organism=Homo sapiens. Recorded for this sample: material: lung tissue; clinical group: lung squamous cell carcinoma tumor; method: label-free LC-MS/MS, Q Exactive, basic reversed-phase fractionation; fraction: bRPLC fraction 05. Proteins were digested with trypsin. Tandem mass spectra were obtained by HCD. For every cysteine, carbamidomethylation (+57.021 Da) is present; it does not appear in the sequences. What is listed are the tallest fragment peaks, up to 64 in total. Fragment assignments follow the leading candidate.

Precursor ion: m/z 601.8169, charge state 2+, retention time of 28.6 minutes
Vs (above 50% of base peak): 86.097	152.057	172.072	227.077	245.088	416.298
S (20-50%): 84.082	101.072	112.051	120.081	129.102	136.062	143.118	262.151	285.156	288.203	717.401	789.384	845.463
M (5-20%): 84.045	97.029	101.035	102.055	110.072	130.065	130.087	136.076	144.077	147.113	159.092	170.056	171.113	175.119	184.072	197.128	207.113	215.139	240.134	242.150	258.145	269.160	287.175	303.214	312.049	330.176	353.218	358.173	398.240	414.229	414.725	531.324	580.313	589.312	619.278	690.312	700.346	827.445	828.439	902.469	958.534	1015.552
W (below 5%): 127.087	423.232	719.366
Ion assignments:
mz,ion
86.097,immonium L/I
227.077,b(3)-H2O
416.298,y(3)
245.088,b(3)
845.463,y(6)
717.401,y(5)
129.102,y(1)-H2O
143.118,internal GI-CO
101.072,immonium Q
84.082,immonium K-NH3
531.324,y(4)
414.725,y(6)-NH3²⁺
147.113,y(1)
828.439,y(6)-NH3
170.056,b(2)-H2O
84.045,immonium Q-NH3
414.229,y(6)-H2O²⁺
130.087,y(1)-NH3
358.173,b(4)
240.134,internal SGI-H2O
171.113,internal GI
330.176,a(4)
242.150,internal IQ
159.092,immonium W
827.445,y(6)-H2O
101.035,b(1)
303.214,y(2)
258.145,internal SGI
958.534,y(7)
423.232,y(6)²⁺
Best hit: (+43.01)-GSGIQWDLRK
Match confidence: 0.99
Runners-up: none in contention
Calculated mass: 1201.6204 Da | Precursor error: -0.9 ppm